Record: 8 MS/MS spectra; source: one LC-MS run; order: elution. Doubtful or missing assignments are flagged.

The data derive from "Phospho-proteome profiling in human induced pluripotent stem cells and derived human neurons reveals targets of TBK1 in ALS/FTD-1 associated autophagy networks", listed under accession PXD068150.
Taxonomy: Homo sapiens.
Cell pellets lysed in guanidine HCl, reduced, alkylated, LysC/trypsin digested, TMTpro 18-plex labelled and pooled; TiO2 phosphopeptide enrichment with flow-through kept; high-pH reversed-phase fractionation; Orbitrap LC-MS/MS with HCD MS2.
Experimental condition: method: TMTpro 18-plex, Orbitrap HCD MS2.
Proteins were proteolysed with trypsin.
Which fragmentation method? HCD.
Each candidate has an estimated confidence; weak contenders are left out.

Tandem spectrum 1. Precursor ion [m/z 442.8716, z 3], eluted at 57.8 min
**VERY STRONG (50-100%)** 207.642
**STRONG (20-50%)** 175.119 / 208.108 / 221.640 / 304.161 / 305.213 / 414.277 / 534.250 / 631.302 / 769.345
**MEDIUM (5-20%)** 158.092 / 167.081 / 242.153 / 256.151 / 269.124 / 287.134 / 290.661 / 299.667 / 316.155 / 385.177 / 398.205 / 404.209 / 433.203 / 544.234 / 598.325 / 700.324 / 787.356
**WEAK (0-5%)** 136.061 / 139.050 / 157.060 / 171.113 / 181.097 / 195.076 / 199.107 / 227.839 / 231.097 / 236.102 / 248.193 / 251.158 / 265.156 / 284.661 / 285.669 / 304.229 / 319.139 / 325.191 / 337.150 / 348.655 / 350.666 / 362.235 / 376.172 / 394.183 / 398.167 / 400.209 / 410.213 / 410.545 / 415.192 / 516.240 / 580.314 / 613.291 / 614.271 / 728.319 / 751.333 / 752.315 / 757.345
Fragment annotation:
| m/z | ion |
|---|---|
| 631.302 | y5+ |
| 221.640 | b1++ |
| 175.119 | y1+ |
| 304.161 | y2+ |
| 534.250 | y4+ |
| 305.213 | intact tag |
| 414.277 | a1+ |
| 700.324 | y6-H3PO4+ |
| 433.203 | y3+ |
| 158.092 | y1-NH3+ |
| 256.151 | b2-H2O++ |
| 316.155 | y5++ |
| 299.667 | b3-H3PO4++ |
| 598.325 | b3-H3PO4+ |
| 787.356 | y7-H3PO4+ |
| 287.134 | y2-NH3+ |
| 410.545 | precursor-H3PO4+++ iso1 |
| 410.213 | precursor-H3PO4+++ |
| 613.291 | y5-H2O+ |
| 415.192 | y3-H2O+ |
| 516.240 | y4-H2O+ |
| 348.655 | b3++ |
| 265.156 | b2++ |
| 231.097 | internal TE |
| 181.097 | internal PT-H2O |
| 171.113 | internal PT-CO |
| 394.183 | y7-H3PO4++ |
| 350.666 | y6-H3PO4++ |
| 614.271 | y5-NH3+ |
| 199.107 | internal PT |
Call: [+304.2071]-HSS[+79.9663]PTEER (95%)
Stretches of unproven order: none

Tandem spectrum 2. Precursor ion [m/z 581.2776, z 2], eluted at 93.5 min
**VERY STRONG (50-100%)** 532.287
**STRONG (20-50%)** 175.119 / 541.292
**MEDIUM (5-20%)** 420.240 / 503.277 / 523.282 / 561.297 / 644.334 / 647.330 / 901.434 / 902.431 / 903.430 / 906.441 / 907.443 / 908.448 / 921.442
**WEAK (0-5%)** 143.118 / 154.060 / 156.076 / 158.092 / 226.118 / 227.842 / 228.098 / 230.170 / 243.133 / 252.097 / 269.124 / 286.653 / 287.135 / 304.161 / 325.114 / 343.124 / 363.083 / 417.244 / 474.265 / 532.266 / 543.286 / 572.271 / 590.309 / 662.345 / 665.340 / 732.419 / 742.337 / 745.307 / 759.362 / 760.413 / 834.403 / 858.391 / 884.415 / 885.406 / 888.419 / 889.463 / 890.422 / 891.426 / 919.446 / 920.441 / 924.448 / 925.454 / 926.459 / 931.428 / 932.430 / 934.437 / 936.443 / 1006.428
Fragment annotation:
| m/z | ion |
|---|---|
| 532.287 | precursor-H3PO4++ |
| 175.119 | y1+ |
| 561.297 | y5+ |
| 644.334 | y6-H3PO4+ |
| 647.330 | b4-H3PO4+ |
| 503.277 | b2-H3PO4+ |
| 420.240 | b1+ |
| 760.413 | b5-H3PO4+ |
| 158.092 | y1-NH3+ |
| 474.265 | y4+ |
| 889.463 | b6-H3PO4+ |
| 287.135 | y2-NH3+ |
| 304.161 | y2+ |
| 572.271 | precursor-H2O++ |
| 590.309 | b3-H3PO4+ |
| 745.307 | b4+ |
| 243.133 | internal LE |
| 543.286 | y5-H2O+ |
| 417.244 | y3+ |
| 858.391 | b5+ |
Call: [+304.2071]-DT[+79.9663]SGLER (95%)
Stretches of unproven order: none

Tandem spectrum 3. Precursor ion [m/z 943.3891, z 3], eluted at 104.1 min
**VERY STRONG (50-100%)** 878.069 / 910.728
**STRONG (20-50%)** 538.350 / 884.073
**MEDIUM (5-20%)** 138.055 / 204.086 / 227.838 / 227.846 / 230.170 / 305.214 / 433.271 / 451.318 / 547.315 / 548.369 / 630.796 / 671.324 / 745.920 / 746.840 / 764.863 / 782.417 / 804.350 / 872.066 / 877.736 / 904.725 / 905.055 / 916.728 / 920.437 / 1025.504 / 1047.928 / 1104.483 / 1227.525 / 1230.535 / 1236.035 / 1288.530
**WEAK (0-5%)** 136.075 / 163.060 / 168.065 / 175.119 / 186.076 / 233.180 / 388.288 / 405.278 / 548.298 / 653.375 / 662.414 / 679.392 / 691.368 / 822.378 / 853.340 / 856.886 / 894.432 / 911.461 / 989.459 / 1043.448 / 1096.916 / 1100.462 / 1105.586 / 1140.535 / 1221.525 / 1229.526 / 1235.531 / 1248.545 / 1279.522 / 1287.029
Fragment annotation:
| m/z | ion |
|---|---|
| 910.728 | precursor-H3PO4+++ |
| 538.350 | y2+ |
| 1025.504 | y6+ |
| 305.214 | intact tag |
| 451.318 | y1+ |
| 433.271 | b1+ |
| 920.437 | b6+ |
| 1104.483 | b8-H3PO4+ |
| 764.863 | y10-H3PO4++ |
| 547.315 | b2+ |
| 630.796 | b9-H3PO4++ |
| 782.417 | y4+ |
| 653.375 | y3+ |
| 853.340 | b12-H3PO4++ |
| 1096.916 | b16-H3PO4++ |
| 989.459 | b7-H3PO4+ |
| 911.461 | y5+ |
| 1140.535 | y7+ |
| 822.378 | y11-H3PO4++ |
| 405.278 | a1+ |
| 894.432 | y5-NH3+ |
| 691.368 | b4+ |
| 136.075 | immonium Y |
Call: [+304.2071]-QNGSNDS[+79.9663]DRYS[+79.9663]DNEEDSK[+304.2071] (95%)
Stretches of unproven order: G3-S4, N5-D6, S7-S11

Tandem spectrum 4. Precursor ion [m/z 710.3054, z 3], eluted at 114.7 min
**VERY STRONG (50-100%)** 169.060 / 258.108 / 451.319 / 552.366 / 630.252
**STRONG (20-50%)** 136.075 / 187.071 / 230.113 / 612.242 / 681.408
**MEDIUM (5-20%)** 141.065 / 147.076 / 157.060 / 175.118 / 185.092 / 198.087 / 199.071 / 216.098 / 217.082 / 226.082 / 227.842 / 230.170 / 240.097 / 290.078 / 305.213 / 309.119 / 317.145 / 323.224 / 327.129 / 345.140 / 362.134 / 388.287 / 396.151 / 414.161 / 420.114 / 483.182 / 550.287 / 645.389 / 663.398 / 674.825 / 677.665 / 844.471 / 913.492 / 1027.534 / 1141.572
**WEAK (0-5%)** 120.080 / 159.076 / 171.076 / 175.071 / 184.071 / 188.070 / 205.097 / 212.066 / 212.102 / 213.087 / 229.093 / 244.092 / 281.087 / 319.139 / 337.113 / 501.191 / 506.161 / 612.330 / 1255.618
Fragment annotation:
| m/z | ion |
|---|---|
| 169.060 | b2-H2O+ |
| 552.366 | y2+ |
| 451.319 | y1+ |
| 258.108 | b3+ |
| 681.408 | y3+ |
| 136.075 | immonium Y |
| 187.071 | b2+ |
| 230.113 | a3+ |
| 345.140 | b4+ |
| 327.129 | b4-H2O+ |
| 913.492 | y5-H3PO4+ |
| 663.398 | y3-H2O+ |
| 844.471 | y4+ |
| 198.087 | internal GAS-H2O |
| 305.213 | intact tag |
| 1027.534 | y6-H3PO4+ |
| 240.097 | b3-H2O+ |
| 414.161 | b5-H2O+ |
| 216.098 | internal GAS |
| 217.082 | internal SE |
| 157.060 | internal SS-H2O |
| 199.071 | internal SE-H2O |
| 147.076 | internal SS-CO |
| 1141.572 | y7-H3PO4+ |
| 317.145 | a4+ |
| 501.191 | b6-H2O+ |
| 229.093 | internal NN |
| 159.076 | a2+ |
| 1255.618 | y8-H3PO4+ |
| 175.071 | internal SS |
Call: [+42.0106]-SGASSSEQNNNS[+79.9663]YETK[+304.2071] (98%)
Stretches of unproven order: S1-G2, S5-S12

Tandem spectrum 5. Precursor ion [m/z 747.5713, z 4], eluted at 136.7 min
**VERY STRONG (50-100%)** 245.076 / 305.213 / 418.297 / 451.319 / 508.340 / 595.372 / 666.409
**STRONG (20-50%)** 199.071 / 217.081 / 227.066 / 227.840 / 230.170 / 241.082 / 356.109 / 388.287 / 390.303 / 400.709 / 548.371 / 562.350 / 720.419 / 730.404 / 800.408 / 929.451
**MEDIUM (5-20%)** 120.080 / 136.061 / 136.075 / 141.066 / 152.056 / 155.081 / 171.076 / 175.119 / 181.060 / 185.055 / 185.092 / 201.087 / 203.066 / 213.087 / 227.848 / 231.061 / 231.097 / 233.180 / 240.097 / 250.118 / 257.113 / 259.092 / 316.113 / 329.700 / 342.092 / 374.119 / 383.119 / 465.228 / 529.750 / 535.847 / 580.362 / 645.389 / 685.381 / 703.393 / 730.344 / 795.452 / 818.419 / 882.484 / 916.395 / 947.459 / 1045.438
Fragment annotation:
| m/z | ion |
|---|---|
| 595.372 | y3+ |
| 508.340 | y2+ |
| 451.319 | y1+ |
| 666.409 | y4+ |
| 418.297 | b1+ |
| 305.213 | intact tag |
| 356.109 | internal EDE-H2O |
| 390.303 | a1+ |
| 916.395 | b5+ |
| 947.459 | b6-H3PO4+ |
| 374.119 | internal EDE |
| 1045.438 | b6+ |
| 882.484 | y6+ |
| 795.452 | y5+ |
| 703.393 | b4-H3PO4+ |
| 316.113 | internal DEA |
| 818.419 | b5-H3PO4+ |
Call: [+304.2071]-LSS[+79.9663]EDEEEDEAEDDQSEASGK[+304.2071] (65%); alternatively [+304.2071]-LS[+79.9663]SEDEEEDEAEDDQSEASGK[+304.2071] (30%)
Localization is not certain.

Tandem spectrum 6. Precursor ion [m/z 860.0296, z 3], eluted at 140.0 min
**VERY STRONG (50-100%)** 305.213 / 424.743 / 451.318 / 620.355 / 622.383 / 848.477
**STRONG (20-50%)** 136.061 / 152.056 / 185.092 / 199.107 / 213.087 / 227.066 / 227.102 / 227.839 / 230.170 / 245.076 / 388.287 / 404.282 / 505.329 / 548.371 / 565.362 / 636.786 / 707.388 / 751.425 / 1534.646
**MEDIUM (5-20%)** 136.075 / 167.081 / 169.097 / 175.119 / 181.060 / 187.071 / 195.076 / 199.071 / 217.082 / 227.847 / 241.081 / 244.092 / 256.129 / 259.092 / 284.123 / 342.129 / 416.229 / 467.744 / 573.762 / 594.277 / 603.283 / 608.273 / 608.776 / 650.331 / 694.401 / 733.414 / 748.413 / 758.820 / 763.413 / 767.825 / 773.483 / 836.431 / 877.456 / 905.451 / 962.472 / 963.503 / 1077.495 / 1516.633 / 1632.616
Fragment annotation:
| m/z | ion |
|---|---|
| 622.383 | y3+ |
| 848.477 | y5+ |
| 451.318 | y1+ |
| 424.743 | y5++ |
| 620.355 | b3+ |
| 305.213 | intact tag |
| 565.362 | y2+ |
| 199.107 | internal PE-CO |
| 213.087 | internal DP |
| 404.282 | b1+ |
| 227.102 | internal PE |
| 751.425 | y4+ |
| 245.076 | internal ED |
| 707.388 | b4+ |
| 227.066 | internal ED-H2O |
| 505.329 | b2+ |
| 185.092 | internal DP-CO |
| 962.472 | b7-H3PO4+ |
| 217.082 | internal TD |
| 199.071 | internal TD-H2O |
| 963.503 | y6+ |
| 1077.495 | b8-H3PO4+ |
| 905.451 | b6-H3PO4+ |
| 416.229 | y5-NH3++ |
| 836.431 | b5+ |
| 342.129 | internal EDP |
| 187.071 | internal GE |
| 733.414 | y4-H2O+ |
| 1632.616 | b13-H3PO4+ |
| 284.123 | internal PEG |
Call: [+304.2071]-VTDSES[+79.9663]GDSS[+79.9663]GEDPEGNK[+304.2071] (50%); alternatively [+304.2071]-VTDSES[+79.9663]GDS[+79.9663]SGEDPEGNK[+304.2071] (45%)
Localization is not certain.

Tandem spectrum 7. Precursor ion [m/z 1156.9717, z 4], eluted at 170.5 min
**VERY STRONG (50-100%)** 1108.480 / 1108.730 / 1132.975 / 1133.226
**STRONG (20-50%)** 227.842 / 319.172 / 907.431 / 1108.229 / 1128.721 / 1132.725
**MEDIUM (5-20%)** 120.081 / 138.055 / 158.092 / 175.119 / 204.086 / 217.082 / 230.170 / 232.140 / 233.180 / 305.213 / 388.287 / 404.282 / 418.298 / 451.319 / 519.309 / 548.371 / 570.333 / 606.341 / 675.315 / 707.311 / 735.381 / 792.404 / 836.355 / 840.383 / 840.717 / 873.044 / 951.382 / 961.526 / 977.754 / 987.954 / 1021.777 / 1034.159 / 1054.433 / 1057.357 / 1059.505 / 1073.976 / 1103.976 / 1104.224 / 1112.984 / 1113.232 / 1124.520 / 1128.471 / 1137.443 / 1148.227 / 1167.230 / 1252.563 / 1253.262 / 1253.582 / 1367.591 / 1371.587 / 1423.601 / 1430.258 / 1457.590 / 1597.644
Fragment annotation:
| m/z | ion |
|---|---|
| 1108.480 | y17-H3PO4++ |
| 319.172 | y3+ |
| 907.431 | b6+ |
| 519.309 | b2+ |
| 175.119 | y1+ |
| 836.355 | y7+ |
| 120.081 | immonium F |
| 987.954 | y14++ |
| 873.044 | y19+++ |
| 735.381 | b4+ |
| 404.282 | b1+ |
| 305.213 | intact tag |
| 1137.443 | y10+ |
| 1054.433 | y25+++ |
| 158.092 | y1-NH3+ |
| 707.311 | y6+ |
| 951.382 | y8+ |
| 977.754 | y23+++ |
| 792.404 | b5+ |
| 1252.563 | b9-H3PO4+ |
| 232.140 | y2+ |
| 1073.976 | y16++ |
| 606.341 | b3+ |
Call: [+304.2071]-VDSEGDFS[+79.9663]ENDDAAGDFRS[+79.9663]GDEEFK[+304.2071]GEDELC[+57.0215]DSGR (99%)
Stretches of unproven order: F7-N10, A13-D16, F17-S19, G20-D21, E22-K25, G26-E27, L30-D32

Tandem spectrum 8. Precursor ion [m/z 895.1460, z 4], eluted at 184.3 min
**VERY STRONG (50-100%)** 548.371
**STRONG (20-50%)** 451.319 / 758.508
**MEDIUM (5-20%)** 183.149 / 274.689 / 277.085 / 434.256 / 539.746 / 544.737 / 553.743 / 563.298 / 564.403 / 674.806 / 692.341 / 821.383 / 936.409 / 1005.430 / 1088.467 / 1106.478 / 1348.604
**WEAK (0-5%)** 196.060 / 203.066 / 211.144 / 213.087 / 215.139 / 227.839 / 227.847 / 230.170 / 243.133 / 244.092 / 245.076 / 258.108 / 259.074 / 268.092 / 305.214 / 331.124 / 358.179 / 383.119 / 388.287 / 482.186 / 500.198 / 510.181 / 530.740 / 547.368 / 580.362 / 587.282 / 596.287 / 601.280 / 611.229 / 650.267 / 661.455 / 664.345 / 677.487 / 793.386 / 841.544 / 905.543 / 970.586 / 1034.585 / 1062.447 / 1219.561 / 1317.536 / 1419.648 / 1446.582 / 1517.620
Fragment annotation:
| m/z | ion |
|---|---|
| 548.371 | y2+ |
| 758.508 | y4+ |
| 451.319 | y1+ |
| 692.341 | b3+ |
| 1106.478 | b7-H3PO4+ |
| 821.383 | b4+ |
| 183.149 | internal PL-CO |
| 1005.430 | b6-H3PO4+ |
| 936.409 | b5+ |
| 563.298 | b2+ |
| 434.256 | b1+ |
| 274.689 | y2++ |
| 1348.604 | b9-H3PO4+ |
| 277.085 | internal EM[+15.9949] |
| 305.214 | intact tag |
| 1219.561 | b8-H3PO4+ |
| 1446.582 | b9+ |
| 661.455 | y3+ |
| 1317.536 | b8+ |
| 211.144 | internal PL |
| 243.133 | internal IE |
| 244.092 | internal DQ |
| 905.543 | y5+ |
| 1034.585 | y6+ |
| 793.386 | a4+ |
| 358.179 | internal M[+15.9949]PL |
| 1517.620 | b10+ |
| 841.544 | y5-CH4SO+ |
| 1419.648 | b10-H3PO4+ |
| 970.586 | y6-CH4SO+ |
| 259.074 | internal EM[+15.9949]-H2O |
| 245.076 | internal ED |
| 203.066 | internal SD |
| 664.345 | a3+ |
| 215.139 | internal TI |
Call: [+304.2071]-EEEEDS[+79.9663]TIEAS[+79.9663]DQVSDDTVEM[+15.9949]PLPK[+304.2071] (40%); alternatively [+304.2071]-EEEEDS[+79.9663]TIEASDQVS[+79.9663]DDTVEM[+15.9949]PLPK[+304.2071] (30%); alternatively [+304.2071]-EEEEDS[+79.9663]TIEASDQVSDDT[+79.9663]VEM[+15.9949]PLPK[+304.2071] (15%); alternatively [+304.2071]-EEEEDST[+79.9663]IEAS[+79.9663]DQVSDDTVEM[+15.9949]PLPK[+304.2071] (5%)
Localization is not certain.